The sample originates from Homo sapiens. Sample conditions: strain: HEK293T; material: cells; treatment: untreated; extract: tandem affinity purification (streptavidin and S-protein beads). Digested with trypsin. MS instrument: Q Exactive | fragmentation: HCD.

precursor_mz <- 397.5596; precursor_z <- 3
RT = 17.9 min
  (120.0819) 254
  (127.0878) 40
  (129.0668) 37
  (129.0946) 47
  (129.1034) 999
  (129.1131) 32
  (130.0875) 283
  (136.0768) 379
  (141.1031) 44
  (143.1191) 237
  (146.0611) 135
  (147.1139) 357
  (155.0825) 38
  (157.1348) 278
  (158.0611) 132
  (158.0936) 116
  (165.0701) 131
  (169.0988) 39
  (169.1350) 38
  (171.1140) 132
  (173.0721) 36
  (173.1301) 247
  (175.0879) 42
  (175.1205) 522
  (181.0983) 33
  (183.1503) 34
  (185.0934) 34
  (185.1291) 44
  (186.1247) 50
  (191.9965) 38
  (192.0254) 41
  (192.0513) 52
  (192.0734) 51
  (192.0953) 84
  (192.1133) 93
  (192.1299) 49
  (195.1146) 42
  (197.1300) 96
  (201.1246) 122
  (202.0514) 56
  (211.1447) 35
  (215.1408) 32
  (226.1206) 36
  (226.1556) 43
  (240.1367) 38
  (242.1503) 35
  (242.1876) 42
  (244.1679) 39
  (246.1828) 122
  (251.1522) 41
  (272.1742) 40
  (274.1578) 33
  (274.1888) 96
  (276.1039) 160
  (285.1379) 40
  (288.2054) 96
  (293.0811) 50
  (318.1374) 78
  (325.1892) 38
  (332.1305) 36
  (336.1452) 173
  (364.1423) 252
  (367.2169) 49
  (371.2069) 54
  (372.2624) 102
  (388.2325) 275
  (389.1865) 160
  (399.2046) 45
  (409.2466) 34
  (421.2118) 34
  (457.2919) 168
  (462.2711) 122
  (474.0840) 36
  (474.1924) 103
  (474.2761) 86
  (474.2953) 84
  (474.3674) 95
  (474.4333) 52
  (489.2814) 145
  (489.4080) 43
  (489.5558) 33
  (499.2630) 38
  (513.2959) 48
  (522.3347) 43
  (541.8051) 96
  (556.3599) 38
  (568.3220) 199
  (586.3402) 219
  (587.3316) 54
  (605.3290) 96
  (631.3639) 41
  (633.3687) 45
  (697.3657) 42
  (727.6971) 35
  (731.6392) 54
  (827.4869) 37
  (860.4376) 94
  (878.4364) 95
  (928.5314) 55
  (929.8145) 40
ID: ALKYEPTNVR
How sure: secure, 99%
Other candidates: nothing close
Monoisotopic mass: 1189.6455 Da
Precursor error: +9.6 ppm
Explained intensity: 27%
Cleavages seen: 7 of 9
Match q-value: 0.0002
From protein: General transcription factor 3C polypeptide 3 (GTF3C3, Q9Y5Q9)
Location: 243-252
Species: Homo sapiens
Observed mass: 1189.657 Da
Order not shown by the fragments: A1-L2, Y4-E5
Peak labels:
  129.1131 immonium R
  136.0768 immonium Y
  157.1348 a2
  158.0936 y1-NH3
  175.1205 y1
  185.1291 b2
  274.1888 y2
  371.2069 y3-NH3
  388.2325 y3
  421.2118 int(KYE)
  489.2814 y4
  568.3220 y5-H2O
  586.3402 y5
  587.3316 b5-H2O
  605.3290 b5
  697.3657 y6-H2O
  860.4376 y7-H2O
  878.4364 y7